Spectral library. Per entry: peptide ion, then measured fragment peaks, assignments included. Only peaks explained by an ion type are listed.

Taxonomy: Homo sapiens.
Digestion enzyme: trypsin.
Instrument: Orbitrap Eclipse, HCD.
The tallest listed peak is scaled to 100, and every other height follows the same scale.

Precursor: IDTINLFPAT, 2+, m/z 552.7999
(86.096,54) L/I immonium;(87.055,3) N immonium;(102.055,9) y1-18;(120.066,33) y1;(120.081,80) F immonium;(141.102,28) PA-28 internal;(169.097,37) PA internal;(173.092,15) y2-18;
(187.144,11) TI-28 internal;(191.103,8) y2;(197.129,6) TI-18 internal;(200.140,13) IN-28 internal;(201.123,11) a2;(215.139,5) TI internal;(217.082,5) DT internal;(217.134,4) FP-28 internal;
(228.135,16) IN internal;(229.119,20) b2;(233.166,3) LF-28 internal;(245.128,5) FP internal;(261.160,3) LF internal;(270.145,34) y3-18;(288.156,100) y3;(312.156,16) b3-18;
(316.166,4) FPA internal;(329.183,7) TIN internal;(330.168,13) b3;(341.219,7) INL internal;(375.204,10) NLF internal;(417.214,6) y4-18;(425.241,5) b4-18;(435.225,60) y4;
(442.267,4) TINL internal;(539.283,8) b5-18;(540.272,6) b5-17;(543.797,30) parent-18^2;(557.294,23) b5;(642.380,4) a6;(652.367,12) b6-18;(662.348,4) y6;
(670.377,36) b6;(799.433,13) b7-18;(817.445,25) b7;(968.511,3) b9-17;(985.533,9) b9
Estimated confidence: 99%

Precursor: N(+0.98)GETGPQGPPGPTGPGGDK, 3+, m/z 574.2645
(101.071,4) Q immonium;(102.055,5) E immonium;(127.087,20) GP-28 internal;(129.102,27) y1-18;(130.086,16) y1-17;(141.066,5) TG-18 internal;(145.061,6) a2;(147.113,29) y1;
(155.082,14) GP internal;(159.076,4) TG internal;(173.056,10) b2;(186.089,5) QG internal;(187.072,8) GE internal;(226.119,20) PQ internal;(252.135,8) GPP internal;(262.141,5) y2;
(283.142,13) GPQ internal;(302.100,14) b3;(327.132,15) PGGD internal;(358.178,15) y4-18;(364.684,31) y8^2;(376.187,8) y4;(384.196,6) y9-18^2;(403.148,15) b4;
(441.722,22) y10^2;(442.160,13) b5-18;(460.172,17) b5;(473.240,24) y5;(490.250,73) y11^2;(518.761,67) y12^2;(530.262,39) y6;(557.229,6) b6;
(568.267,49) parent-18^3;(631.314,27) y7;(659.830,17) y15^2;(667.271,11) b7-18;(685.287,33) b7;(710.350,14) y16^2;(724.301,12) b8-18;(725.288,12) b8-17;
(728.364,45) y8;(742.308,45) b8;(785.390,32) y9;(839.363,9) b9;(864.421,10) y10-18;(882.441,100) y10;(979.496,15) y11;(993.442,8) b11;
(1036.528,8) y12
Estimated confidence: 98%